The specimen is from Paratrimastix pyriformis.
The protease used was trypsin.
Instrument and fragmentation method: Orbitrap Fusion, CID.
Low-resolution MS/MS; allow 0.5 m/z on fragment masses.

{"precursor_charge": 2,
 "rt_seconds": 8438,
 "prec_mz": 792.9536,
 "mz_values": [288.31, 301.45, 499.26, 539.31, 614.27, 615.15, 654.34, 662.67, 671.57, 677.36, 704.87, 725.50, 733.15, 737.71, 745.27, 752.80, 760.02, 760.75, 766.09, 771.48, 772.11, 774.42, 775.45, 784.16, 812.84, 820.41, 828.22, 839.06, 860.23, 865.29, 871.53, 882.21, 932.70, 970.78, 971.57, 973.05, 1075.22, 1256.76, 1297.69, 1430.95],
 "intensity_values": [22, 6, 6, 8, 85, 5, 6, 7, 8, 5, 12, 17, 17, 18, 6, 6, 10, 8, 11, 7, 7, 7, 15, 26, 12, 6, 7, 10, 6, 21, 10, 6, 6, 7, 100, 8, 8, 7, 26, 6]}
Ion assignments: 288.31 -> y2, 614.27 -> y5, 860.23 -> y7, 1256.76 -> y11, 725.50 -> b5, 971.57 -> b7, 1297.69 -> b10, 784.16 -> prec-H2O++, 615.15 -> y5 M+1
Candidate: (tmt)-VLGLLMDPNDIR
Certainty: very strong, 99%
Modified residues: a TMT 6/10/11-plex tag on the N-terminus | Chemical formula: C67[13C]4H122N17[15N]O20S | Monoisotopic mass: 1583.8908 Da | Precursor mass error: +1.2 ppm | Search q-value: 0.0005 | Protein match: DNA-directed RNA polymerase II subunit RPB7 (PAPYR_3274, A0ABQ8UN72) | Organism: Paratrimastix pyriformis | Order not shown by the fragments: L2-L5, M6-D7, P8-D10, I11-R12